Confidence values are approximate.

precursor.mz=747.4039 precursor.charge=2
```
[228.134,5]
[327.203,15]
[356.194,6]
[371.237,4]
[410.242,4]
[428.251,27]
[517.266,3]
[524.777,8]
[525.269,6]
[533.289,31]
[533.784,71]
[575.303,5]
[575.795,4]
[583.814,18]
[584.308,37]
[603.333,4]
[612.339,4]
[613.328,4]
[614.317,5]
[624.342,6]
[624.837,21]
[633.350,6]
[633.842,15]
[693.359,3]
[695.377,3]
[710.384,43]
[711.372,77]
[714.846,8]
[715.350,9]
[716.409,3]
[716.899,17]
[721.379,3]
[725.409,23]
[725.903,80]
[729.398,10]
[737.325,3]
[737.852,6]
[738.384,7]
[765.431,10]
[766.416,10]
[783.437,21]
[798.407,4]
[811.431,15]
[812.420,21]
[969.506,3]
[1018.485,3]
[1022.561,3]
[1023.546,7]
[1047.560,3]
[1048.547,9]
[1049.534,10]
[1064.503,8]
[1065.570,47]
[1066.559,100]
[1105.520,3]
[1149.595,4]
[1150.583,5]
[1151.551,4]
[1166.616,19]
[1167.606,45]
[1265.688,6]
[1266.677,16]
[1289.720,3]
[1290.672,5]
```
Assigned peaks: 1066.559 (y10), 711.372 (y7), 533.784 (y10++), 1167.606 (y11), 584.308 (y11++), 428.251 (b4), 624.837 (y12-H2O++), 812.420 (y8), 783.437 (b7), 1266.677 (y12), 633.842 (y12++), 327.203 (b3), 765.431 (b7-H2O), 1049.534 (y10-NH3), 766.416 (b7-NH3), 1048.547 (y10-H2O), 524.777 (y10-H2O++), 525.269 (y10-NH3++), 356.194 (internal TPR(cit)), 575.303 (y11-H2O++), 1290.672 (b12), 614.317 (y6), 1150.583 (y11-NH3), 228.134 (b2), 410.242 (b4-H2O), 1149.595 (y11-H2O), 575.795 (y11-NH3++), 969.506 (y9), 517.266 (y5), 693.359 (y7-H2O)
ID: NIVTPR(cit)TPPPSQ(deam)GK - 99%
Modifications: citrullination on R6 and deamidation on Q12
Elemental formula: C65H108N18O22
Monoisotopic mass: 1492.7886 Da
Precursor mass error: +3.1 ppm
Matched intensity: 58%
Cleavages seen: 9 of 13
Protein: Myelin basic protein (MBP, P02686)
Protein's organism: Homo sapiens
Residues the ladder does not order: N1-I2, P10-Q12, G13-K14

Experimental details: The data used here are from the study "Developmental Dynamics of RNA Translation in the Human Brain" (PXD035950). Organism of origin: Homo sapiens. Recorded for this sample: material: cerebral cortex; time: adult. Cleaved with trypsin. Spectra were acquired by CID fragmentation; the instrument was LTQ Orbitrap Velos.